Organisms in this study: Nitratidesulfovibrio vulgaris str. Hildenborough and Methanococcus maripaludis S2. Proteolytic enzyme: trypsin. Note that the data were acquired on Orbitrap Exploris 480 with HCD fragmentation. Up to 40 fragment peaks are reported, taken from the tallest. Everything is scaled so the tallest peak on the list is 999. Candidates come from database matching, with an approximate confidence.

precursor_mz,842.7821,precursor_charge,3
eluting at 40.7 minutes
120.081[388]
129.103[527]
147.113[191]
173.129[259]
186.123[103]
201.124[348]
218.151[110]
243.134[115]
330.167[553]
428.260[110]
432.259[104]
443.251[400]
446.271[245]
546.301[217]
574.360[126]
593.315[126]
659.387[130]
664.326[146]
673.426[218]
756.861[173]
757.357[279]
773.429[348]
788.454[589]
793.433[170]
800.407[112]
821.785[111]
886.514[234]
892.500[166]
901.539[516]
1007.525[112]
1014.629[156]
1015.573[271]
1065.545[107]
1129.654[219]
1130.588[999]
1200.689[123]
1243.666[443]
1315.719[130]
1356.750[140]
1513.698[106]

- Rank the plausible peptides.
  FGKLM[Oxidation]TVVDGFDADLIDVKDLAK
Probability correct: 0.99
Runners-up: none close

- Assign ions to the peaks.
  m/z 120.081: immonium F
m/z 129.103: y1-18
m/z 147.113: y1
m/z 186.123: GK internal
m/z 201.124: y2-17
m/z 218.151: y2
m/z 574.360: y5
m/z 593.315: b5
m/z 673.426: y6
m/z 756.861: b14^2
m/z 757.357: b14^2 M+1
m/z 788.454: y7
m/z 793.433: b7
m/z 892.500: b8
m/z 901.539: y8
m/z 1007.525: b9
m/z 1014.629: y9
m/z 1129.654: y10
m/z 1200.689: y11
m/z 1315.719: y12
Probable second peptide in the scan: SLELIDELNINGTVR/2 at m/z 843.46, with b3 330.167, y4 432.259, b4 443.251, y5 546.301, y6 659.387, y7 773.429, b7 800.407, y8 886.514, y10 1130.588, y11 1243.666, y12 1356.750